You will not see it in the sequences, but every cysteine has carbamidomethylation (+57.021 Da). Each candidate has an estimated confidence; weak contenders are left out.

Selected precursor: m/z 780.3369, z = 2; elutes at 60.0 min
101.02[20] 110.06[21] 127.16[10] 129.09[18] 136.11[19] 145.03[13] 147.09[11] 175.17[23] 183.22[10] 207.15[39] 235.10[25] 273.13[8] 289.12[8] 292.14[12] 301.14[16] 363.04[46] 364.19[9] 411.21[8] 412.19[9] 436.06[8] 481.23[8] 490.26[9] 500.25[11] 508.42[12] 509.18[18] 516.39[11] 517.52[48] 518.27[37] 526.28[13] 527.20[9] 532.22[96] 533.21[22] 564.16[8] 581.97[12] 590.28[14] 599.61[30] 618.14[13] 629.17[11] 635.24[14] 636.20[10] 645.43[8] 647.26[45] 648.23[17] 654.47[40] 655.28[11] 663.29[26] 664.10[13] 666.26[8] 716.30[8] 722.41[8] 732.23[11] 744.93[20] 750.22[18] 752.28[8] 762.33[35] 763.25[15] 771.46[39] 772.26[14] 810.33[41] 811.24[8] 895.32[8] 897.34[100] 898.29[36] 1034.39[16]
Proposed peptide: AYQYHSYN(deam)GWNR
Match confidence: fairly high
PTMs: deamidation on N8 | Molecular formula: C71H90N20O21 | Monoisotopic mass: 1558.6589 Da | Explained intensity: 63% | Bond coverage: 10 of 11 | Measured neutral mass: 1558.659 Da | Residues the ladder does not order: G9-W10
Marked peaks:
m/z 110.06: imm(H)
m/z 136.11: imm(Y)
m/z 175.17: y1
m/z 207.15: a2
m/z 235.10: b2
m/z 289.12: y2
m/z 363.04: b3
m/z 364.19: b3 isotope
m/z 509.18: b4-NH3
m/z 517.52: y8^2
m/z 526.28: b4
m/z 532.22: y4
m/z 533.21: y4 isotope
m/z 629.17: y5-H2O
m/z 635.24: a5
m/z 647.26: y5
m/z 648.23: y5 isotope
m/z 663.29: b5
m/z 664.10: b5 isotope
m/z 722.41: a6
m/z 732.23: b6-H2O
m/z 744.93: y11^2
m/z 750.22: b6
m/z 771.46: precursor-H2O^2
m/z 810.33: y6
m/z 811.24: y6 isotope
m/z 895.32: b7-H2O
m/z 897.34: y7
m/z 898.29: y7 isotope
m/z 1034.39: y8

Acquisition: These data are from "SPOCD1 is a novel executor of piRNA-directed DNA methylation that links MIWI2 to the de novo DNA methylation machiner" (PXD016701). Taxon: Mus musculus. The study asks how the piRNA-guided protein MIWI2 directs de novo DNA methylation of young transposable elements in male foetal germ cells. Anti-HA affinity purifications from foetal testes of mice carrying HA-tagged SPOCD1 were compared with the same purification from wild-type testes to find SPOCD1-associated proteins, with lysates treated with benzonase. Experimental condition: material: foetal testis; time: embryonic day 16.5; genotype: Spocd1 HA-tagged (Spocd1HA/+); treatment: benzonase; extract: anti-HA immunoprecipitation. Proteins were subjected to digestion with trypsin. Instrument used: Orbitrap Fusion Lumos. Fragmentation used: HCD. The fragment scans are low resolution (about ±0.5 m/z).